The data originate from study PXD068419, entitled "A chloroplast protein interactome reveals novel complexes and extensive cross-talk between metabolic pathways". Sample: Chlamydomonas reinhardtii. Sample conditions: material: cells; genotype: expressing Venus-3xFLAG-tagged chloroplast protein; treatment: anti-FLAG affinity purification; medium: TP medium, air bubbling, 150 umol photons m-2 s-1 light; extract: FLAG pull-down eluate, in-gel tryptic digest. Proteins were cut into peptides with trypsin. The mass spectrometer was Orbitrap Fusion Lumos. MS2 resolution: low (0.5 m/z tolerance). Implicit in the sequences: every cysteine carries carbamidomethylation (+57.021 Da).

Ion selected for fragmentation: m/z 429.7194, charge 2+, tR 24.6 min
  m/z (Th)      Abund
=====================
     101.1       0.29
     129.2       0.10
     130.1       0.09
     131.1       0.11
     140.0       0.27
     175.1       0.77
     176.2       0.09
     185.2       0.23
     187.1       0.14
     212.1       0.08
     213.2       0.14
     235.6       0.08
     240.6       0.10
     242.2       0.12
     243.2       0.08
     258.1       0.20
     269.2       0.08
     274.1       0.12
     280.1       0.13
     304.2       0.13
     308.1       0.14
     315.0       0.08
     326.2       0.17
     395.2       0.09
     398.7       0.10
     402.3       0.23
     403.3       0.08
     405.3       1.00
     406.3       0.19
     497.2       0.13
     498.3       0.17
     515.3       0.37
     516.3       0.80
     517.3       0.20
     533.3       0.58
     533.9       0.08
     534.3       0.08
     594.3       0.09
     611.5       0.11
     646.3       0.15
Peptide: [-17.0265]-QTLQTER
Match probability: 98%
Modifications: cyclisation to pyroglutamate on the N-terminus; Formula: C35H59N11O14; Calculated monoisotopic mass: 857.4243 Da; Precursor mass error: -0.1 ppm; Share of listed intensity explained: 55%; Bond coverage: 5 of 6; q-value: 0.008; Measured neutral mass: 857.424 Da; Order taken from the database: Q1-T2
Peak identities: 175.1 = y_1 | 185.2 = a_2 | 213.2 = b_2 | 304.2 = y_2 | 308.1 = b_3-H2O | 326.2 = b_3 | 405.3 = y_3 | 406.3 = y_3 M+1 | 516.3 = y_4-NH3 | 517.3 = y_4-NH3 M+1 | 533.3 = y_4 | 646.3 = y_5